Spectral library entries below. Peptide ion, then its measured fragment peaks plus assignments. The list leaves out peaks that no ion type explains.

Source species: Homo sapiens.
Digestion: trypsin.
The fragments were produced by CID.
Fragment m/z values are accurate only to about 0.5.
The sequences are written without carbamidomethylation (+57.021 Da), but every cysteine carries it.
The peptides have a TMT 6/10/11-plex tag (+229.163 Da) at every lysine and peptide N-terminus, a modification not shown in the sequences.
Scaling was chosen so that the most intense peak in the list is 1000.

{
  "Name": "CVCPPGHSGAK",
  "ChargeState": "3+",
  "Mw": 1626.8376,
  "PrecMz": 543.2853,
  "moz": [355.8,364.7,376.3,447.3,489.3,490.4,504.3,519.3,537.4,562.9,591.3,619.4,626.9,649.2,785.3,882.6,900.3,901.3],
  "rel": [108,81,152,70,69,332,396,431,1000,212,654,335,92,344,58,58,223,68],
  "label": ["y5-H2O++","y5++","y1","y2","b2","y8++","y3","b7++","prec-H2O+++","b8++","y4 or b9++","y10++","b10++","b3","y6","y7","b6","b6 isotope"]
}
Certainty: almost certain

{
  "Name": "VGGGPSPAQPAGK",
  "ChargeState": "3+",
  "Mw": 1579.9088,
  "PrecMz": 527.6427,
  "moz": [329.1,365.4,376.2,391.1,427.1,433.2,434.2,449.6,491.3,500.2,504.3,539.6,575.3,601.2,684.3,729.3,852.3,980.4],
  "rel": [38,170,157,57,290,251,96,403,763,130,163,113,146,1000,583,44,44,150],
  "label": ["b1","y5++","y1","b7++","b8++","y2","y2 isotope","y7++","b9++","b4","y3","b10++","b11++","y4","b6","y5","b8","b9"]
}
Certainty: almost certain

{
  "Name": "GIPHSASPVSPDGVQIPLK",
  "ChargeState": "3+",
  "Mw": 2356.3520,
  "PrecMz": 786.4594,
  "moz": [376.3,377.3,489.3,538.3,581.7,586.3,587.3,598.5,642.0,699.4,703.2,721.2,740.3,765.7,827.4,886.9,983.5,991.9],
  "rel": [305,66,67,69,72,897,414,126,61,130,97,68,102,546,131,1000,66,110],
  "label": ["y1","y1 isotope","y2","b9++","b10++","y3","y3 isotope","y9++","y10++","y4","b5-H2O","b5","y12++","b14++","y5","b16++","y7","b18++"]
}
Certainty: almost certain

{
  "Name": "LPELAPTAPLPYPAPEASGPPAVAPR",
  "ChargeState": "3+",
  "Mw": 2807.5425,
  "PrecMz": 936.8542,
  "moz": [343.2,574.9,659.0,682.3,707.3,708.4,740.3,753.3,754.3,764.4,765.3,789.0,851.4,852.4,893.8,922.3,951.5,1004.5,1022.7,1028.8,1148.5,1149.6,1232.7,1269.3,1316.6,1317.6,1492.9,1576.9,1577.9,1661.0,1661.9],
  "rel": [94,226,592,26,152,31,34,244,47,111,32,1000,99,40,141,70,56,23,443,48,161,30,671,39,206,100,379,125,51,77,36],
  "label": ["y3 or b1","y12++","y14++","b4","y7","y7 isotope","y15++","b5","b5 isotope","y8","y8 isotope","y16++","y9","y9 isotope","y18++","y10","b7","b8-H2O","b8 or b18++","y21++","y12","y12 isotope","b10","b24++","y14","y14 isotope","b12","y16","y16 isotope","b14","b14 isotope"]
}
Certainty: almost certain

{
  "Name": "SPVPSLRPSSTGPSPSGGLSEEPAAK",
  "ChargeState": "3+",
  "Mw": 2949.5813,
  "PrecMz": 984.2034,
  "moz": [317.2,376.3,447.2,483.7,485.3,513.3,514.4,615.3,616.3,726.5,744.3,745.4,790.5,810.3,873.3,874.4,911.2,942.5,960.4,961.5,966.8,996.4,1040.1,1104.3,1169.0,1169.7,1252.9,1318.1,1371.7,1372.8],
  "rel": [165,282,116,69,78,213,70,747,249,136,164,74,129,89,134,73,86,69,259,107,1000,75,75,144,291,240,94,695,109,91],
  "label": ["b1","y1","y2","b7++","a3","b3","b3 isotope","y4","y4 isotope","y5-H2O","y5","y5 isotope","b14++","b6","y6","y6 isotope","b17++","y7-H2O","y7","y7 isotope","b7","b19++","b20++","b21++","b22++","y10-H2O","b24++","y25++","y12","y12 isotope"]
}
Certainty: almost certain